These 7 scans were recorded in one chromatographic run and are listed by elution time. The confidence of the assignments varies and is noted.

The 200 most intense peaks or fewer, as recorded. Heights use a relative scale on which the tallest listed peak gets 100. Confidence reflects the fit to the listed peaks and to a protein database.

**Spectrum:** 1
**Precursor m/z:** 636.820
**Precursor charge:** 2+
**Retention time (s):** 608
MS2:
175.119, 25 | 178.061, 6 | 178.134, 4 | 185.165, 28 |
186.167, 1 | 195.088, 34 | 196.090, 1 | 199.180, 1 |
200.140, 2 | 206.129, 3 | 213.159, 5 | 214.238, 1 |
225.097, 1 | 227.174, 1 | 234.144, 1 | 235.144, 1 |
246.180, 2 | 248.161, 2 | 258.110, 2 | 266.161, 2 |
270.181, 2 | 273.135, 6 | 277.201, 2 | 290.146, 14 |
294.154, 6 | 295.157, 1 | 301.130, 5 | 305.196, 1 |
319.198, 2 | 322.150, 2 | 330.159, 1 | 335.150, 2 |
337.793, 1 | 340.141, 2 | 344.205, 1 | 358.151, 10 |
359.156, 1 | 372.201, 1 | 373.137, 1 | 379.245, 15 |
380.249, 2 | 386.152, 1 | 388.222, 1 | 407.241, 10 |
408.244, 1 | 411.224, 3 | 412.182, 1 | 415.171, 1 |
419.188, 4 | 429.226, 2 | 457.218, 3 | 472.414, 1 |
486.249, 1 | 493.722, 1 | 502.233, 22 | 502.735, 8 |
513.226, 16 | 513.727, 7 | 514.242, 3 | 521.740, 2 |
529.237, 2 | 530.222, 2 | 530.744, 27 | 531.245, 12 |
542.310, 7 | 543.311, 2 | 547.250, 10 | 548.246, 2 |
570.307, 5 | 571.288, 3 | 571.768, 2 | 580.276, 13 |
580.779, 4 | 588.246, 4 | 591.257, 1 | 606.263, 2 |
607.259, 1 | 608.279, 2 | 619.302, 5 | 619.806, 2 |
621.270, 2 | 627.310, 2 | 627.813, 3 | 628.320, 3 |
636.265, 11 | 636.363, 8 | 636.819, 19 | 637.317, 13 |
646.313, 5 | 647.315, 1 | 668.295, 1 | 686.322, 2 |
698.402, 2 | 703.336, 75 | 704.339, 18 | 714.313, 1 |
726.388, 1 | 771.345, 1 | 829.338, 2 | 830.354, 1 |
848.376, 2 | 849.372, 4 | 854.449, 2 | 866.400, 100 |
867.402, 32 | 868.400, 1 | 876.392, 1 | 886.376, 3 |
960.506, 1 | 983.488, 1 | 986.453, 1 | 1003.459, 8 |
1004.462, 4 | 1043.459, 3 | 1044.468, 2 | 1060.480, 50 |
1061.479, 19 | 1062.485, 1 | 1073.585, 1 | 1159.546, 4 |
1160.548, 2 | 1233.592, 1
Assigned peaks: 175.119 y1, 185.165 a2, 186.167 a2 13C, 195.088 internal GH, 196.090 internal GH 13C, 213.159 b2, 258.110 internal QE, 270.181 b3, 273.135 internal HY-CO, 290.146 y2, 294.154 internal VGH, 295.157 internal VGH 13C, 301.130 internal HY, 358.151 internal GHY, 359.156 internal GHY 13C, 373.137 internal QED, 379.245 a4, 380.249 a4 13C, 407.241 b4, 408.244 b4 13C, 415.171 internal GHYG, 419.188 y3, 457.218 internal VGHY, 493.722 y8-NH3(2+), 502.233 y8(2+), 502.735 y8(2+) 13C, 521.740 y9-H2O(2+), 529.237 y4-H2O, 530.222 y4-NH3, 530.744 y9(2+), 531.245 y9(2+) 13C, 542.310 a5, 543.311 a5 13C, 547.250 y4, 570.307 b5, 571.768 y10-NH3(2+), 580.276 y10(2+), 580.779 y10(2+) 13C, 627.813 parent-H2O(2+), 628.320 parent-H2O(2+) 13C, 636.819 parent(2+), 637.317 parent(2+) 13C, 646.313 y5, 647.315 y5 13C, 698.402 a7, 703.336 y6, 704.339 y6 13C, 726.388 b7, 849.372 y7-NH3, 854.449 b8, 866.400 y7, 867.402 y7 13C, 868.400 y7 13C2, 983.488 b9, 1003.459 y8, 1004.462 y8 13C, 1043.459 y9-NH3, 1044.468 y9-NH3 13C, 1060.480 y9, 1061.479 y9 13C, 1062.485 y9 13C2, 1159.546 y10, 1160.548 y10 13C
Best hit: LVGHYGVQEDR
Certainty: 0.99
Modified residues: none
Elemental formula: C55H85N17O18
Share of listed intensity explained: 83%
Observed mass: 1271.625 Da

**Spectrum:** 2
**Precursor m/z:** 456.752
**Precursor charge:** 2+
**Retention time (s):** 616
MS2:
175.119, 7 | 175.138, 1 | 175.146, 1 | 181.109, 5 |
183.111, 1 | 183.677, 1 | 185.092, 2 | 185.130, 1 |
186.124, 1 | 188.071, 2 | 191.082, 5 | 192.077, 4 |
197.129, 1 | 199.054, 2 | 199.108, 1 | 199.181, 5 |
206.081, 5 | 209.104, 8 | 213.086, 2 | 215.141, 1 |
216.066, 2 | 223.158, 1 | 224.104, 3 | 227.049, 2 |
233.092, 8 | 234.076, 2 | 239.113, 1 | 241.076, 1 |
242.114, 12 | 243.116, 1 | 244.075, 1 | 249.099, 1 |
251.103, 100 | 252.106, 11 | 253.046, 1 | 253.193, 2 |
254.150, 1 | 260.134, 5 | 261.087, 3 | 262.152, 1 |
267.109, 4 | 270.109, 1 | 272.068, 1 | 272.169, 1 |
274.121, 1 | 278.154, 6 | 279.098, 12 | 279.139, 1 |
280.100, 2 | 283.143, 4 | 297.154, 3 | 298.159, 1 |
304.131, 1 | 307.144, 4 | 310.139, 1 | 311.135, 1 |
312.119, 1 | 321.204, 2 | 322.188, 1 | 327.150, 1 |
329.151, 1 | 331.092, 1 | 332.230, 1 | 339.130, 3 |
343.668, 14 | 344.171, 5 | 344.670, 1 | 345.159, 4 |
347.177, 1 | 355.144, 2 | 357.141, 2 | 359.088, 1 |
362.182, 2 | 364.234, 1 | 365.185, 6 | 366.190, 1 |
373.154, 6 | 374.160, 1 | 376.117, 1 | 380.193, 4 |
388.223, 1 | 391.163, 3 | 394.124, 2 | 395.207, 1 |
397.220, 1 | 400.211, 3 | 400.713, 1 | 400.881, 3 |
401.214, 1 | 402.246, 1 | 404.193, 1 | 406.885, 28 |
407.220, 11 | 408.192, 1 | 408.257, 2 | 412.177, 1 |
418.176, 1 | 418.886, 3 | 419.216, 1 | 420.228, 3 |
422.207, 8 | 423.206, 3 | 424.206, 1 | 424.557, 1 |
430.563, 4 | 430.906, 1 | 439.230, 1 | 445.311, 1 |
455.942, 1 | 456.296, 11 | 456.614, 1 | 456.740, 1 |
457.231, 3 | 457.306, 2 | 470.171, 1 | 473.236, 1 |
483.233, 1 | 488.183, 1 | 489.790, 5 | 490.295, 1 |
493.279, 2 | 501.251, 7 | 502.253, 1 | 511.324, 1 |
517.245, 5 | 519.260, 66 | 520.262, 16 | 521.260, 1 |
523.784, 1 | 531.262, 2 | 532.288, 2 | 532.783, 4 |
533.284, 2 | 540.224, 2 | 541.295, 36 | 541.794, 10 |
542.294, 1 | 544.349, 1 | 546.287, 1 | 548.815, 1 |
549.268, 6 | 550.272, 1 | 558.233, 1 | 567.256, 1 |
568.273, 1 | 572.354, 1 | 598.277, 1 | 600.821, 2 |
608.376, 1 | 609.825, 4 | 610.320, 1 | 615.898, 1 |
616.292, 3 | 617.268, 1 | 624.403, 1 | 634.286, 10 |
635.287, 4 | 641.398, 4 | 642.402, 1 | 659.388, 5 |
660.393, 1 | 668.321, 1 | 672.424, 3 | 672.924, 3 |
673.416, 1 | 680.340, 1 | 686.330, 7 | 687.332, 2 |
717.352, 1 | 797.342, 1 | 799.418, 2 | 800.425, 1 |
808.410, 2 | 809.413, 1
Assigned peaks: 199.181 a2, 307.144 y2, 343.668 y5(2+), 344.171 y5(2+) 13C, 344.670 y5(2+) 13C2, 364.234 b3, 400.211 y6(2+), 400.713 y6(2+) 13C, 401.214 y6(2+) 13C2, 420.228 y3, 493.279 b4, 531.262 y4-H2O, 549.268 y4, 550.272 y4 13C, 668.321 y5-H2O, 686.330 y5, 687.332 y5 13C, 799.418 y6, 800.425 y6 13C
Best hit: ILHELC[+57.0215]K
Certainty: 0.90
Modified residues: carbamidomethylation on C6
Elemental formula: C40H69N11O11S
Share of listed intensity explained: 9%
Observed mass: 911.489 Da

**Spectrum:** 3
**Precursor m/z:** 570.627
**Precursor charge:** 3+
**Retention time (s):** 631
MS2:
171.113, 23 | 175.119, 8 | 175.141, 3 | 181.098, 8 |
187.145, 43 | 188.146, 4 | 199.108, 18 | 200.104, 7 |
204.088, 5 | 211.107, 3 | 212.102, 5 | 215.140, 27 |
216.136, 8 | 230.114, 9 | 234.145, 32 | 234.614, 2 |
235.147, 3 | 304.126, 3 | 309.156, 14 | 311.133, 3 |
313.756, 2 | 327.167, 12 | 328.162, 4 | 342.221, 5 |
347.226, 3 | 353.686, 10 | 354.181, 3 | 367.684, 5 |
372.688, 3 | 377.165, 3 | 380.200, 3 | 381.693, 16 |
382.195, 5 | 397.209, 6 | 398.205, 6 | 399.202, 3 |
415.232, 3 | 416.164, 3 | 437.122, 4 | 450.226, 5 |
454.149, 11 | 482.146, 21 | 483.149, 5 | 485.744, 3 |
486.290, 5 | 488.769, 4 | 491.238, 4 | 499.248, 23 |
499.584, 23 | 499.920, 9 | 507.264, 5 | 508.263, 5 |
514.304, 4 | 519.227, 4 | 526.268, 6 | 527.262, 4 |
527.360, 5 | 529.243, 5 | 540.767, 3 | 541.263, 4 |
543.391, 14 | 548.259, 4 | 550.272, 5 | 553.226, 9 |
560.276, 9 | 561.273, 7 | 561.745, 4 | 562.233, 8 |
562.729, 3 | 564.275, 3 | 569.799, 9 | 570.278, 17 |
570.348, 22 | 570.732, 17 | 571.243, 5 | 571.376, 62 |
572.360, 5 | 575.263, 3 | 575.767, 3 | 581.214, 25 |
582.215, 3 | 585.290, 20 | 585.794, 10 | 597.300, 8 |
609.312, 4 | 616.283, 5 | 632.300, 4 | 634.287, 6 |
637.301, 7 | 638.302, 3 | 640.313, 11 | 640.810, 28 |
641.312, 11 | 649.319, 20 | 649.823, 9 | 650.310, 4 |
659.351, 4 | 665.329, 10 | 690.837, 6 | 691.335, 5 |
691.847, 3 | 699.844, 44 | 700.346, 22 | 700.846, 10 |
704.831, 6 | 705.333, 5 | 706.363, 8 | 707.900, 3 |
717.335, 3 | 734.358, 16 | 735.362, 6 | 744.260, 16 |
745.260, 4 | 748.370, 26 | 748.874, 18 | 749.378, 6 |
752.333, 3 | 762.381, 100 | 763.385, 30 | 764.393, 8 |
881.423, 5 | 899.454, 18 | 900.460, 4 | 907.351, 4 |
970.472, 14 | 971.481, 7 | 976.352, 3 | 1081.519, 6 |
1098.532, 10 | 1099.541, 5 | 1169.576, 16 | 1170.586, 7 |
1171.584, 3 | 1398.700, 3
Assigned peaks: 171.113 internal TP-CO, 181.098 internal TP-H2O, 187.145 a2, 188.146 a2 13C, 199.108 internal TP, 200.104 internal QA, 212.102 internal TQ-H2O, 215.140 b2, 216.136 y2-H2O, 230.114 internal TQ, 234.145 y2, 235.147 y2 13C, 309.156 internal PTQ-H2O, 327.167 internal PTQ, 328.162 internal QAQ, 347.226 y3, 372.688 y7-H2O(2+), 381.693 y7(2+), 382.195 y7(2+) 13C, 398.205 internal PTQA, 399.202 internal QAQA, 416.164 internal PGTC[+57.0215], 450.226 y8(2+), 485.744 y9(2+), 499.248 y14(3+), 499.584 y14(3+) 13C, 499.920 y14(3+) 13C2, 507.264 y4, 529.243 internal PGTC[+57.0215]L, 540.767 y10-H2O(2+), 541.263 y10-NH3(2+), 585.290 y11(2+), 585.794 y11(2+) 13C, 597.300 internal PTQAQA, 640.313 y12-H2O(2+), 640.810 y12-NH3(2+), 641.312 y12-NH3(2+) 13C, 649.319 y12(2+), 649.823 y12(2+) 13C, 665.329 y6, 690.837 y13-H2O(2+), 691.335 y13-H2O(2+) 13C, 699.844 y13(2+), 700.346 y13(2+) 13C, 700.846 y13(2+) 13C2, 748.370 y14(2+), 748.874 y14(2+) 13C, 749.378 y14(2+) 13C2, 762.381 y7, 763.385 y7 13C, 764.393 y7 13C2, 881.423 y8-H2O, 970.472 y9, 971.481 y9 13C, 1081.519 y10-NH3, 1098.532 y10, 1099.541 y10 13C, 1169.576 y11, 1170.586 y11 13C, 1171.584 y11 13C2
Best hit: LTPTQAQAHPGTC[+57.0215]LSK
Certainty: 0.99
Modified residues: carbamidomethylation on C13
Elemental formula: C72H120N22O24S
Share of listed intensity explained: 61%
Observed mass: 1708.859 Da

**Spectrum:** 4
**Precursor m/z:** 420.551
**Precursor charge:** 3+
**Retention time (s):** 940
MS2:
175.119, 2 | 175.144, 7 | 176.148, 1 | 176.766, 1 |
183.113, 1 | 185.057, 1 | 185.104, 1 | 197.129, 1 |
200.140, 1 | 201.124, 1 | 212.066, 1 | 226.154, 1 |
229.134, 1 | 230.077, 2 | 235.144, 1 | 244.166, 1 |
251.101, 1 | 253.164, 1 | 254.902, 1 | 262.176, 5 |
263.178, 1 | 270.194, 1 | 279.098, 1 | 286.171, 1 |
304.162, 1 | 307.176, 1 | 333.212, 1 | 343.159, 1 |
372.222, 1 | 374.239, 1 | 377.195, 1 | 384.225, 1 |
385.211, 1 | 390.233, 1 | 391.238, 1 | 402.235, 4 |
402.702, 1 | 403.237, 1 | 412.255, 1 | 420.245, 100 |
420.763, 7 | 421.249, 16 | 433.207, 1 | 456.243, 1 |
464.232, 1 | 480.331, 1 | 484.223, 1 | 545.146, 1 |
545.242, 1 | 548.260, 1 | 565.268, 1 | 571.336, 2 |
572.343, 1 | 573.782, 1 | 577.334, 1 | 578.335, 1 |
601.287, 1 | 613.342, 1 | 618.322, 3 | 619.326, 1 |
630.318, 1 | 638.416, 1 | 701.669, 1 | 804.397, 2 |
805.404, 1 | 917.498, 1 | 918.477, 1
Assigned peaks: 175.119 y1, 201.124 a2, 304.162 y2, 343.159 b3, 402.702 y6(2+), 433.207 y3, 456.243 b4, 565.268 y9-NH3(2+), 573.782 y9(2+), 601.287 y5-NH3, 618.322 y5, 619.326 y5 13C, 804.397 y6, 805.404 y6 13C, 917.498 y7
Best hit: LDNLWGKEER
Certainty: 0.65
Alternative assignments: LDNIWGKEER (0.35)
Observed mass: 1258.631 Da

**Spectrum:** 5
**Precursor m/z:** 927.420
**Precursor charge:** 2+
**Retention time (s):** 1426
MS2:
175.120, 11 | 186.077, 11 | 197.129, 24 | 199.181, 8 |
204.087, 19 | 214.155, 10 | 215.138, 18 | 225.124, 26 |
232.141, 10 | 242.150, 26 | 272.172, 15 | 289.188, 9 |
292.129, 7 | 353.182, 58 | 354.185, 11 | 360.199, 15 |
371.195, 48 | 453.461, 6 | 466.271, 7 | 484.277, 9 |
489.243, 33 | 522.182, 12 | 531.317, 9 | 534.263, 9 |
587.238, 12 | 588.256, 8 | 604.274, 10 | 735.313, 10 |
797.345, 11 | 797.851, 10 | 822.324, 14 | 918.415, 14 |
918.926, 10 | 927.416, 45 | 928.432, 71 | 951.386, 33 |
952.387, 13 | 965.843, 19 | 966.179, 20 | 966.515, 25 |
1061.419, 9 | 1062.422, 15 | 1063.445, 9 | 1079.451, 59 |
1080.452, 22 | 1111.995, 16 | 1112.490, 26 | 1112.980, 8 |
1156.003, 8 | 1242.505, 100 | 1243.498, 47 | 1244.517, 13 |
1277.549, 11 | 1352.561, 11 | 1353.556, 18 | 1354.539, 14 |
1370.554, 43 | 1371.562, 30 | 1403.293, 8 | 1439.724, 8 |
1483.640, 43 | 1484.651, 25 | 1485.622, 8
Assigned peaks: 175.120 y1, 214.155 internal LQ-CO, 215.138 a2, 225.124 b2-H2O, 232.141 y2, 242.150 internal LQ, 292.129 internal QY, 353.182 b3-H2O, 354.185 b3-H2O 13C, 360.199 y3, 371.195 b3, 466.271 b4-H2O, 484.277 b4, 489.243 y4, 587.238 y5-NH3, 604.274 y5, 735.313 y6, 797.345 y13-H2O(2+), 797.851 y13-H2O(2+) 13C, 918.415 parent-H2O(2+), 951.386 y8, 952.387 y8 13C, 1061.419 y9-H2O, 1062.422 y9-NH3, 1079.451 y9, 1080.452 y9 13C, 1242.505 y10, 1243.498 y10 13C, 1352.561 y11-H2O, 1353.556 y11-NH3, 1370.554 y11, 1371.562 y11 13C, 1483.640 y12, 1484.651 y12 13C
Best hit: ELQLQYQESMDEQGR
Certainty: 0.99
Modified residues: none
Elemental formula: C76H120N22O30S
Share of listed intensity explained: 64%
Observed mass: 1852.825 Da

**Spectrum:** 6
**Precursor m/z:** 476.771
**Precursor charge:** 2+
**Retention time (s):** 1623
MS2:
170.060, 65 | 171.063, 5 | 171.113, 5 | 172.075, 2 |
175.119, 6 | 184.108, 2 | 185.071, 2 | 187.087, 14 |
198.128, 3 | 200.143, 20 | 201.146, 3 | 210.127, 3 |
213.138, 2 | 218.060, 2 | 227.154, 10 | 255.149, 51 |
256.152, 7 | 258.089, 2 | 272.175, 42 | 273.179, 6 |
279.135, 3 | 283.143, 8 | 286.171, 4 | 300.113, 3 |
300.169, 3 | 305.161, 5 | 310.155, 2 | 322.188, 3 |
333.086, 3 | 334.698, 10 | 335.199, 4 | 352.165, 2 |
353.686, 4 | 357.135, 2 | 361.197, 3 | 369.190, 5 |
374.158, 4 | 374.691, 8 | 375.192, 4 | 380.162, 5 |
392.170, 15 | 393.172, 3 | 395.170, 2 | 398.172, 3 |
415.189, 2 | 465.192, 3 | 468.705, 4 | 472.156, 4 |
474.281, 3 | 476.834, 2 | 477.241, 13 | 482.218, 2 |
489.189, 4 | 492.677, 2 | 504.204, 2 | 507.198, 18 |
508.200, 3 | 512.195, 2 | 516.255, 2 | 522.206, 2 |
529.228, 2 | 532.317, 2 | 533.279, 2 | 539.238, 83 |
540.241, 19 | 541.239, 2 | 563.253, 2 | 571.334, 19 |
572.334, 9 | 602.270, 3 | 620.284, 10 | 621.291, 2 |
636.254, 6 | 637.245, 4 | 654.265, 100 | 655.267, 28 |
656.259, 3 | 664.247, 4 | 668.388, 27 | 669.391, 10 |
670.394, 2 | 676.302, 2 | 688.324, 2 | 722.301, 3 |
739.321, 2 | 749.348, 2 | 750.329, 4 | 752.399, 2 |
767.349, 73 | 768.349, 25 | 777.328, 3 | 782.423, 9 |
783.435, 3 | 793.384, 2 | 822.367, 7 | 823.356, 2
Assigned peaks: 171.113 b2, 175.119 y1, 286.171 y4(2+), 334.698 y5(2+), 335.199 y5(2+) 13C, 361.197 y2, 474.281 y3, 571.334 y4, 572.334 y4 13C, 668.388 y5, 669.391 y5 13C, 670.394 y5 13C2, 782.423 y6
Best hit: GLNPPIWR
Certainty: 0.90
Modified residues: none
Elemental formula: C45H69N13O10
Share of listed intensity explained: 12%
Observed mass: 951.527 Da

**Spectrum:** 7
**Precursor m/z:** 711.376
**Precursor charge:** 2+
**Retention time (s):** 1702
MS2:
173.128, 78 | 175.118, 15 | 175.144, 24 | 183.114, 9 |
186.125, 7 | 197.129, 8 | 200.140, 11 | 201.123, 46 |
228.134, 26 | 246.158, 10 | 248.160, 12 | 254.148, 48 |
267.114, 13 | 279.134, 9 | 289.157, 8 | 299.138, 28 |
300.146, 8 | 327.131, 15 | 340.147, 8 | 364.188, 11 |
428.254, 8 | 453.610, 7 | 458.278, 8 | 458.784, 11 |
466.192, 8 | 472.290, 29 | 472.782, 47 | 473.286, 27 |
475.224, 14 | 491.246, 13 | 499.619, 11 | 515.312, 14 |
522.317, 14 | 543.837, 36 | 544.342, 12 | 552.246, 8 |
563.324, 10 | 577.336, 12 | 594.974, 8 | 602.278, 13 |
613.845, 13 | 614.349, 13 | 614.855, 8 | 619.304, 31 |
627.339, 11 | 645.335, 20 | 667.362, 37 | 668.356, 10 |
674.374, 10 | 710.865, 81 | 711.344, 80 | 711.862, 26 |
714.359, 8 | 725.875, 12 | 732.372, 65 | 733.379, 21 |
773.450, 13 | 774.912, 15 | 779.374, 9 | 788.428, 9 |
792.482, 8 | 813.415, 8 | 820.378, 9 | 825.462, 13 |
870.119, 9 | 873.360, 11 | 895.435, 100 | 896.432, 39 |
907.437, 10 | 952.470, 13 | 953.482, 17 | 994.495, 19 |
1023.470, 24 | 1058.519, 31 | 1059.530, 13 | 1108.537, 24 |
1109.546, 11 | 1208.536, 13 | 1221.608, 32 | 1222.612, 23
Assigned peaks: 173.128 a2, 175.118 y1, 183.114 b2-H2O, 201.123 b2, 228.134 internal GLG, 289.157 y2, 428.254 b4, 475.224 y4, 645.335 y6, 714.359 y7-H2O, 732.372 y7, 733.379 y7 13C, 895.435 y8, 896.432 y8 13C, 994.495 y9, 1108.537 y10, 1109.546 y10 13C, 1221.608 y11, 1222.612 y11 13C
Best hit: TVLNVYSGLGENR
Certainty: 0.90
Modified residues: none
Elemental formula: C61H100N18O21
Share of listed intensity explained: 35%
Observed mass: 1420.737 Da

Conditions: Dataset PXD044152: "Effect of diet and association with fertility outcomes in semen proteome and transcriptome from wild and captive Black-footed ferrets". The sample analysed here came from Mustela nigripes. Semen from wild and captive black-footed ferrets kept on different diets (wild prairie dog diet, control horsemeat diet, vitamin E supplemented diet, carcass diet) was profiled by proteomics and transcriptomics to explore links between diet, captivity and fertility. For proteomics, semen from animals of the same diet group was pooled because protein amounts were small. Conditions of this sample: material: semen (pooled by diet group); method: C18 nanoLC 60 min, Orbitrap Exploris 480, data-dependent acquisition. Enzyme used for proteolysis: trypsin.